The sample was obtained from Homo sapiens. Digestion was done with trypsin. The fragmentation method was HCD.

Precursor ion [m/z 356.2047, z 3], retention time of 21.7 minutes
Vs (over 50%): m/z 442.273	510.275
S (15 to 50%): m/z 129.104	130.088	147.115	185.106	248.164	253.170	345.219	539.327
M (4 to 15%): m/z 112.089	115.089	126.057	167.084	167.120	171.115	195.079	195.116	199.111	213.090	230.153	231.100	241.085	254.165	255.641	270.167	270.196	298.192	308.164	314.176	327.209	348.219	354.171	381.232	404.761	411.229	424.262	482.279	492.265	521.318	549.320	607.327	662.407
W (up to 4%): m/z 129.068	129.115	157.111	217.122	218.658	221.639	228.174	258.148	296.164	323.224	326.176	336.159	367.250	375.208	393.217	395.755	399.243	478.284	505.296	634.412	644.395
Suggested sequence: EELRPPPTK
Match probability: 0.99
Other possibilities: none in contention
Calculated mass: 1065.5819 Da
Mass error: +9.7 ppm
Explained intensity: 74%
Cleavages seen: 7 of 8
Protein: Transcription factor Gibbin (AHDC1, Q5TGY3)
Location: 1410-1418
Organism: Homo sapiens
Precursor neutral mass: 1065.592 Da
Order taken from the database: none
Ions assigned: [(112.089, "imm R-17"), (129.104, "y1-18"), (129.115, "imm R"), (130.088, "y1-17"), (147.115, "y1"), (167.120, "internal PP-28"), (171.115, "internal PT-28"), (195.116, "internal PP"), (199.111, "internal PT"), (221.639, "y4^2"), (230.153, "y2-18"), (231.100, "a2"), (241.085, "b2-18"), (248.164, "y2"), (254.165, "internal RP"), (255.641, "b4-18^2"), (270.167, "y5^2"), (270.196, "internal LR"), (296.164, "internal PPT"), (327.209, "y3-18"), (345.219, "y3"), (348.219, "y6^2"), (354.171, "b3-18"), (367.250, "internal LRP"), (381.232, "internal ELR-18"), (393.217, "internal PPPT"), (395.755, "y7-18^2"), (399.243, "internal ELR"), (404.761, "y7^2"), (424.262, "y4-18"), (442.273, "y4"), (510.275, "b4-18"), (521.318, "y5-18"), (539.327, "y5"), (607.327, "b5-18")]